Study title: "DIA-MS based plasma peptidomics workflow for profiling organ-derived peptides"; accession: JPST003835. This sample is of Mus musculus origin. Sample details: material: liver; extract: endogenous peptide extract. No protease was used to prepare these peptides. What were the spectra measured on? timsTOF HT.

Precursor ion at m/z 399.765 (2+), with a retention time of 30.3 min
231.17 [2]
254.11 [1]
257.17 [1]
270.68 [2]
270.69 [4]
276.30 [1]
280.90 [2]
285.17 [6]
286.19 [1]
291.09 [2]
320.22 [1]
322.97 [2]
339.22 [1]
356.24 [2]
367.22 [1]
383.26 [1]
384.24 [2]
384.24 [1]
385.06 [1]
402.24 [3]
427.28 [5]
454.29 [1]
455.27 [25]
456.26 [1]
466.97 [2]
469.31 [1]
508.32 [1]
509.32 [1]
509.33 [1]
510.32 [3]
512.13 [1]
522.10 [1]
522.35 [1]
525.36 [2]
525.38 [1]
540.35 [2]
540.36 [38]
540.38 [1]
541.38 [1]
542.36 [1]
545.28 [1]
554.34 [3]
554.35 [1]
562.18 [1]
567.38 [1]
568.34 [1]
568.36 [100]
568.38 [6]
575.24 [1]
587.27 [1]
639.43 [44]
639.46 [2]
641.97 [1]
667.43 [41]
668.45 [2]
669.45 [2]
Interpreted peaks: y2 +VL = 231.17; b3 +GAR = 285.17; b4 +V = 384.24; b5 +A = 455.27; b6 +L = 568.36; b7 +V = 667.43; a3 = 257.17; a5 = 427.28; a6 = 540.36; a7 = 639.43
Putative peptide: GARVALVL
Confidence in the match: moderate, 80%
Other possibilities: none
Precursor neutral mass: 797.515 Da